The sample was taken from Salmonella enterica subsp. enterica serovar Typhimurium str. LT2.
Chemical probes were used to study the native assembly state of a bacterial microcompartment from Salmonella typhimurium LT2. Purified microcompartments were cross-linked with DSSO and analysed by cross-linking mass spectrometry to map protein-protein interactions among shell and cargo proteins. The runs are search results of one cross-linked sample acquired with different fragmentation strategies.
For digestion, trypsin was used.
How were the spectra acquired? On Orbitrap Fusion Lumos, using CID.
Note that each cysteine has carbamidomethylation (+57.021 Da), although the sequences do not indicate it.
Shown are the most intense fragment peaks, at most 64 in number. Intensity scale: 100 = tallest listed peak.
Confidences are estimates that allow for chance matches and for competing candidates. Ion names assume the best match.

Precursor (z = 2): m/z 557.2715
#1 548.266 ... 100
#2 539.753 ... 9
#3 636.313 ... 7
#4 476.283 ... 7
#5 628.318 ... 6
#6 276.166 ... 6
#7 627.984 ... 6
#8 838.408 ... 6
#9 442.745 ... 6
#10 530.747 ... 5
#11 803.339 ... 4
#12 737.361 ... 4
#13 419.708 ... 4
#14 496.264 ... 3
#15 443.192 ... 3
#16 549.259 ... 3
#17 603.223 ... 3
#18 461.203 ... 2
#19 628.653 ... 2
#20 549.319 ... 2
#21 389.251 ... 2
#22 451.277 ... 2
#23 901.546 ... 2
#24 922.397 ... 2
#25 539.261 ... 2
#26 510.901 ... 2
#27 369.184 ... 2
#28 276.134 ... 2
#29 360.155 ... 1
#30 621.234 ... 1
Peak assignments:
m/z 276.166: y2 +TR
m/z 389.251: y3 +I
m/z 476.283: y4 +S
m/z 636.313: y5 +C
m/z 737.361: y6 +T
m/z 369.184: y6++
m/z 838.408: y7 +T
m/z 419.708: y7++
m/z 276.134: b2 +QF
m/z 360.155: b3-NH3
m/z 461.203: b4-NH3
m/z 621.234: b5-NH3
m/z 922.397: b8-NH3
m/z 548.266: parent-H2O++
Proposed peptide: QFTTCSITR - almost certain
Formula: C46H76N14O16S | Theoretical neutral mass: 1112.5284 Da | Share of listed intensity explained: 71% | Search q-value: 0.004 | Cleavage: one end was not made by the enzyme